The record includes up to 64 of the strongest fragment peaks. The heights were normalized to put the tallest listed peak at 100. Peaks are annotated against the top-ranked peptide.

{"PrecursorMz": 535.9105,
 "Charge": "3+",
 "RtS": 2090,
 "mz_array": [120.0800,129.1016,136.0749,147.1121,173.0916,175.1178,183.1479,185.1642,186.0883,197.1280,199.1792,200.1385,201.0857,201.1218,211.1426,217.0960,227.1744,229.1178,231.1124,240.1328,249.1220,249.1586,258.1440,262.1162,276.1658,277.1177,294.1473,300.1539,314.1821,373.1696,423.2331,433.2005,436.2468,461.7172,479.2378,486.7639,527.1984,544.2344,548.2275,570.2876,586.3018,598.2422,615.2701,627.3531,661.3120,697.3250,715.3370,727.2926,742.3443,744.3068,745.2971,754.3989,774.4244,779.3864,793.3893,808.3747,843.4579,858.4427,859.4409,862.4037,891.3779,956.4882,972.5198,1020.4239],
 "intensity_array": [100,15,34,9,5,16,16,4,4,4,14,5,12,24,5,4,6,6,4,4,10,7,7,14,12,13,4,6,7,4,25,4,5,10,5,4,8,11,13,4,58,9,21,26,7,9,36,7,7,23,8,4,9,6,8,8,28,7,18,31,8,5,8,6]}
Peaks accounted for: y1 +R = 175.1178; y2 +T = 276.1658; y3 +F = 423.2331; y4 +Y = 586.3018; y5 +E = 715.3370; y6 +F = 862.4037; b2 +KE = 258.1440; b3 +D = 373.1696; b5 +GN = 544.2344; b6 +A = 615.2701; b7 +E = 744.3068; b8 +F = 891.3779; b9 +E = 1020.4239; y5-H2O = 697.3250; b2-H2O = 240.1328; b6-NH3 = 598.2422; b7-NH3 = 727.2926; AE-CO internal = 173.0916; NA internal = 186.0883; AE internal = 201.0857; FT-H2O internal = 231.1124; FT internal = 249.1220; EF internal = 277.1177; immonium F = 120.0800; immonium Y = 136.0749
Interpretation: KEDGNAEFEYFTR
Probability: 99%
Lower-ranked matches: none
Mods: none
Molecular formula: C71H100N18O25
Calculated monoisotopic mass: 1604.7107 Da
Error: -0.6 ppm
Share of listed intensity explained: 57%
Source protein: RRM domain-containing protein (CELE_H05C05.1, H2L0A8)
Residues: 181-193
Observed mass: 1604.710 Da
Order not fixed by the main ion series: K1-E2, G4-N5

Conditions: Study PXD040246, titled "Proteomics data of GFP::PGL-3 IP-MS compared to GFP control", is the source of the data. Derived from Caenorhabditis elegans. Proteins were cut into peptides with trypsin. Instrument = Orbitrap Exploris 480; fragmentation = HCD.